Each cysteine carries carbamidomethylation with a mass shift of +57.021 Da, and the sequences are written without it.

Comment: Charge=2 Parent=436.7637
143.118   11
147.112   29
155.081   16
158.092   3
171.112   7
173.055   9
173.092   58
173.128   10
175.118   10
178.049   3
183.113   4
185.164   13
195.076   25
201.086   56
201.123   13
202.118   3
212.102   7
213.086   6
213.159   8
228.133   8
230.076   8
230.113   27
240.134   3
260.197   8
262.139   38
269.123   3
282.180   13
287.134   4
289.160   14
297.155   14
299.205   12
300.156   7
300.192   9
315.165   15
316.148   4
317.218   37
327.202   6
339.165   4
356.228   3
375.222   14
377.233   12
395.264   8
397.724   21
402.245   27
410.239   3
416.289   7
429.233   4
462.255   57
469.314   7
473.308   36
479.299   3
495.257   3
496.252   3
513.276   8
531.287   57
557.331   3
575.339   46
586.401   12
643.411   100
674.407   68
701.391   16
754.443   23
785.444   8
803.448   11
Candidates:
* TQGLGVGLK (confidence 99%)
Calculated mass: 871.5127 Da
Precursor error: +0.1 ppm
Share of listed intensity explained: 30%
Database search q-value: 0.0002
Protein: Outer membrane protein beta-barrel domain-containing protein (B9G79_17755, A0A1Z3NCX3)
Location: 278-286
Organism: Bdellovibrio bacteriovorus
Precursor neutral mass: 871.513 Da
Peaks accounted for: 147.112 = y1 | 202.118 = a2 | 212.102 = b2-H2O | 213.086 = b2-NH3 | 228.133 = int. GLG | 230.113 = b2 | 260.197 = y2 | 269.123 = b3-H2O | 287.134 = b3 | 299.205 = y3-H2O | 300.192 = y3-NH3 | 317.218 = y3 | 327.202 = int. GLGV | 416.289 = y4 | 473.308 = y5 | 643.411 = y7 | 754.443 = y8-NH3

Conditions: The sample: organism: Bdellovibrio bacteriovorus; material: cells; extract: whole cell extract; method: Q Exactive, HCD, 120 min gradient. Proteolytic enzyme: trypsin. Fragmentation mode: HCD.